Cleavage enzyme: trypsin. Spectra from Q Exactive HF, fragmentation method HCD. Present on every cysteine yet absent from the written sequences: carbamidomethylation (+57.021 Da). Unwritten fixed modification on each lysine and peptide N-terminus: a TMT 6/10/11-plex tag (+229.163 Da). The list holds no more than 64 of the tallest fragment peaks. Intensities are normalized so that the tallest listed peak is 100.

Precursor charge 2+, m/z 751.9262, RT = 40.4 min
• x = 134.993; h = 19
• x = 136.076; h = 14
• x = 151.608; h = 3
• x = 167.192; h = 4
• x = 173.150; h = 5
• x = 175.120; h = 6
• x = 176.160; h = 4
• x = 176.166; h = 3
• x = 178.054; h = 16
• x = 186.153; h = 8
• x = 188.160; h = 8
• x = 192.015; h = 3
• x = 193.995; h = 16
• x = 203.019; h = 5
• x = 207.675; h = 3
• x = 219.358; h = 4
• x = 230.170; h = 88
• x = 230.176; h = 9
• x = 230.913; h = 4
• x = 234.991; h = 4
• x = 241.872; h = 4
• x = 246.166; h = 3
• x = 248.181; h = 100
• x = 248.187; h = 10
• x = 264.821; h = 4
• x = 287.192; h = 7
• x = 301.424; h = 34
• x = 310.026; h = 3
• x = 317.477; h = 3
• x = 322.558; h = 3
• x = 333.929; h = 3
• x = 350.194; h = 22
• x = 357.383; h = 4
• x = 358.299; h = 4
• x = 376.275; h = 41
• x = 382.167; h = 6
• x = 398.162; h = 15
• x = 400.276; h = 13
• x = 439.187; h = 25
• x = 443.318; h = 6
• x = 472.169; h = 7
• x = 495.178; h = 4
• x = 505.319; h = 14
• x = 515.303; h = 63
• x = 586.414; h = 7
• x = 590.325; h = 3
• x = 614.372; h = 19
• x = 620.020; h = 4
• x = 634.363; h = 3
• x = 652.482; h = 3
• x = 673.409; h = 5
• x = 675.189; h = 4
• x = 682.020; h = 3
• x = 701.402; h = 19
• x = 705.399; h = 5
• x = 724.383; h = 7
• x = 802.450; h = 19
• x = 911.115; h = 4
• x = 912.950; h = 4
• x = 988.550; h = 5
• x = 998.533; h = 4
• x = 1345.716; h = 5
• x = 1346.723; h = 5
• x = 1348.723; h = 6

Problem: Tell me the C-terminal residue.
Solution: Lysine (K).

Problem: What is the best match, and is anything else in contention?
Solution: GLDVSPAEEK
Confidence: firm, 99%

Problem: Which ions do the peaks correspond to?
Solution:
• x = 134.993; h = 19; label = ?
• x = 136.076; h = 14; label = ?
• x = 151.608; h = 3; label = ?
• x = 167.192; h = 4; label = ?
• x = 173.150; h = 5; label = ?
• x = 175.120; h = 6; label = ?
• x = 176.160; h = 4; label = ?
• x = 176.166; h = 3; label = ?
• x = 178.054; h = 16; label = ?
• x = 186.153; h = 8; label = ?
• x = 188.160; h = 8; label = ?
• x = 192.015; h = 3; label = ?
• x = 193.995; h = 16; label = ?
• x = 203.019; h = 5; label = ?
• x = 207.675; h = 3; label = ?
• x = 219.358; h = 4; label = ?
• x = 230.170; h = 88; label = intact tag
• x = 230.176; h = 9; label = ?
• x = 230.913; h = 4; label = ?
• x = 234.991; h = 4; label = ?
• x = 241.872; h = 4; label = ?
• x = 246.166; h = 3; label = ?
• x = 248.181; h = 100; label = ?
• x = 248.187; h = 10; label = ?
• x = 264.821; h = 4; label = ?
• x = 287.192; h = 7; label = b1
• x = 301.424; h = 34; label = ?
• x = 310.026; h = 3; label = ?
• x = 317.477; h = 3; label = ?
• x = 322.558; h = 3; label = ?
• x = 333.929; h = 3; label = ?
• x = 350.194; h = 22; label = ?
• x = 357.383; h = 4; label = ?
• x = 358.299; h = 4; label = ?
• x = 376.275; h = 41; label = y1
• x = 382.167; h = 6; label = ?
• x = 398.162; h = 15; label = ?
• x = 400.276; h = 13; label = b2
• x = 439.187; h = 25; label = ?
• x = 443.318; h = 6; label = ?
• x = 472.169; h = 7; label = ?
• x = 495.178; h = 4; label = ?
• x = 505.319; h = 14; label = y2
• x = 515.303; h = 63; label = b3
• x = 586.414; h = 7; label = ?
• x = 590.325; h = 3; label = ?
• x = 614.372; h = 19; label = b4
• x = 620.020; h = 4; label = ?
• x = 634.363; h = 3; label = y3
• x = 652.482; h = 3; label = ?
• x = 673.409; h = 5; label = a5
• x = 675.189; h = 4; label = ?
• x = 682.020; h = 3; label = ?
• x = 701.402; h = 19; label = b5
• x = 705.399; h = 5; label = y4
• x = 724.383; h = 7; label = ?
• x = 802.450; h = 19; label = y5
• x = 911.115; h = 4; label = ?
• x = 912.950; h = 4; label = ?
• x = 988.550; h = 5; label = y7
• x = 998.533; h = 4; label = b8
• x = 1345.716; h = 5; label = ?
• x = 1346.723; h = 5; label = ?
• x = 1348.723; h = 6; label = ?

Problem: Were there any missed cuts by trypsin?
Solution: None were missed.

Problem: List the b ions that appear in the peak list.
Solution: b1, b2, b3, b4, b5 and b8.